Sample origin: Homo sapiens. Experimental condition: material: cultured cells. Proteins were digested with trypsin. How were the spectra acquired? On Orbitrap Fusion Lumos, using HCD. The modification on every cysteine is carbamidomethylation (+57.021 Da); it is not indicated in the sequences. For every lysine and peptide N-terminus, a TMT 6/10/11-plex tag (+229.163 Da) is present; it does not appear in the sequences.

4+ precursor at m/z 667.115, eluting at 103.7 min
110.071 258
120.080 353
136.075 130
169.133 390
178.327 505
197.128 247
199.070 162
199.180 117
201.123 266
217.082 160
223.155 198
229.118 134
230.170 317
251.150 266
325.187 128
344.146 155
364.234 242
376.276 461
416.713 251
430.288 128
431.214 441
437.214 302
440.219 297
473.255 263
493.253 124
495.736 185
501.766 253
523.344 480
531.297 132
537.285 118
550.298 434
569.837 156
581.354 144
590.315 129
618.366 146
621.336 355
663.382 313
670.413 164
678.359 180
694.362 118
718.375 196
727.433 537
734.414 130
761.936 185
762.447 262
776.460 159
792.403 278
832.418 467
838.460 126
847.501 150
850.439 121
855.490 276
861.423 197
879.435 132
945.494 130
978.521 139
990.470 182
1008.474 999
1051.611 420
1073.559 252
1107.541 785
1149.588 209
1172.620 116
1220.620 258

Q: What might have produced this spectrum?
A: LSCQNLGAVLDDVPVQGFFK [almost certain, 99%]

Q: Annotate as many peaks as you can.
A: immonium F = 120.080, cleaved tag = 230.170, int(PVQ) = 325.187, int(LDD) = 344.146, y1 = 376.276, b2 = 430.288, y2 = 523.344, b3 = 590.315, y3 = 670.413, b4 = 718.375, y4 = 727.433, b5 = 832.418, y5-NH3 = 838.460, y5 = 855.490, b6 = 945.494, y7 = 1051.611, b8 = 1073.559, b9 = 1172.620

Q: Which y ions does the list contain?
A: y1, y2, y3, y4, y5 and y7.

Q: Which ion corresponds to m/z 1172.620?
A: m/z 1172.620, ion b9, the first 9 residues (LSCQNLGAV), charge 1+.

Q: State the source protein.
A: Protein RRP5 homolog (PDCD11, Q14690), residues 359 to 378.